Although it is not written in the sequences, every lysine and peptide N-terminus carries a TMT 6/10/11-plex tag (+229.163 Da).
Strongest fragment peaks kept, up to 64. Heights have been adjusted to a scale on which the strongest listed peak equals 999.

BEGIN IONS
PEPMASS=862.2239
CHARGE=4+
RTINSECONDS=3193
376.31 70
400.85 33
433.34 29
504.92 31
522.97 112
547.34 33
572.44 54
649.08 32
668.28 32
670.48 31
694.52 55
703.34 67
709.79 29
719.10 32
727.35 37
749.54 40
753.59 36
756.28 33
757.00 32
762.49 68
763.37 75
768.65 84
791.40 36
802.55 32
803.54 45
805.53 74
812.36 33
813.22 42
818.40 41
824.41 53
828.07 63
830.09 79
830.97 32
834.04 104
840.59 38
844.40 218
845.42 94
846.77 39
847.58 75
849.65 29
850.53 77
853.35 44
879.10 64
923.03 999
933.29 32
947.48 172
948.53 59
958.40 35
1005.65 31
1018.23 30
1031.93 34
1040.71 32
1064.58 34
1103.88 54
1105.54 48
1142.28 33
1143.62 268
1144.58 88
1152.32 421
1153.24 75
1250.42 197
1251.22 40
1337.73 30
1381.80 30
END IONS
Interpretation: YFYPFPVPPLLYQVELSVGGQQFNGK
Estimated probability: 90%
Calculated monoisotopic mass: 3444.8528 Da; Error: +4.0 ppm; Explained intensity: 32%; Protein match: Double-stranded RNA-binding protein Staufen homolog 1 (STAU1, O95793); Species: Homo sapiens
Explained peaks: 376.31 = y1, 433.34 = y2, 547.34 = y3, 694.52 = y4, 1064.58 = y8, 1152.32 = y19^2+, 1250.42 = y21^2+, 703.34 = b3, 947.48 = b5, 522.97 = b6^2+, 1143.62 = b7, 1337.73 = b9, 948.53 = b5 iso1, 1144.58 = b7 iso1

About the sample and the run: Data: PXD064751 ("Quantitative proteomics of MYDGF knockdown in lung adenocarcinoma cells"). Organism of origin: Homo sapiens. Digestion: trypsin. Instrument: Orbitrap Fusion Lumos, CID. The fragment scans are low resolution (about ±0.5 m/z).